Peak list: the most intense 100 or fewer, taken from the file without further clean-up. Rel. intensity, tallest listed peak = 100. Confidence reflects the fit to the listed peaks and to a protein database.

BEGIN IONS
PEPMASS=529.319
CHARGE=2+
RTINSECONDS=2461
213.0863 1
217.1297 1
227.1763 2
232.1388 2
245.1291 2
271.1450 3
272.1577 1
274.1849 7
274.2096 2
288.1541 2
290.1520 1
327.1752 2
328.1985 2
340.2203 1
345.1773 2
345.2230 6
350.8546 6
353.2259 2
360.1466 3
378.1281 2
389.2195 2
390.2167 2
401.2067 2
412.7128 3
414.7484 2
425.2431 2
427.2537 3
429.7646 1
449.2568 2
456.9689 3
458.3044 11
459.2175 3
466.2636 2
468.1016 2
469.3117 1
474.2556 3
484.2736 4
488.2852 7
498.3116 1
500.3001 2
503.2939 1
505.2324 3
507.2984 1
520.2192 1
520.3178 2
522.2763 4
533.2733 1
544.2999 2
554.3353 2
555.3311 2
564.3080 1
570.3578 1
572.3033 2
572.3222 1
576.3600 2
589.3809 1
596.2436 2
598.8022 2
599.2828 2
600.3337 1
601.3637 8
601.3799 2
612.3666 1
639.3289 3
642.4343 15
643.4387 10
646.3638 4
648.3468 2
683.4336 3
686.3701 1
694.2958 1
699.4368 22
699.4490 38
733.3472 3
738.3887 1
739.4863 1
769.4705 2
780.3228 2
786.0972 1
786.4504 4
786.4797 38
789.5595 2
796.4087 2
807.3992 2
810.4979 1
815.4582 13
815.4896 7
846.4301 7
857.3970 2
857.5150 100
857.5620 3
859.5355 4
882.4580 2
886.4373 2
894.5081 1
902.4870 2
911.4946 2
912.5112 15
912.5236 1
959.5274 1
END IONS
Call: SIASGLALIGR
Certainty: confident, 99%
Molecular formula: C46H84N14O14; Monoisotopic mass: 1056.6291 Da; Matched intensity: 47%; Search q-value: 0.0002; Protein match: Chaperone protein dnaK (CCNA_01543, A0A0H3C6X4); Residues: 424-434; Measured neutral mass: 1056.623 Da; Specificity: one end was not made by the enzyme; Order not fixed by the main ion series: S1-I2, L6-A7, G10-R11
Marked peaks: 227.1763 (int(LI)); 232.1388 (y2); 272.1577 (b3); 328.1985 (y3-NH3); 345.2230 (y3); 458.3044 (y4); 520.3178 (p-H2O 2+); 600.3337 (b7); 642.4343 (y6); 643.4387 (y6 isotope); 699.4490 (y7); 786.4797 (y8); 857.5150 (y9)

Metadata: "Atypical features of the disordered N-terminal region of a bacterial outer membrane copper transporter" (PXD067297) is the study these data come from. Source organism: Caulobacter vibrioides NA1000. The digesting enzyme was trypsin. What were the spectra measured on? timsTOF Pro.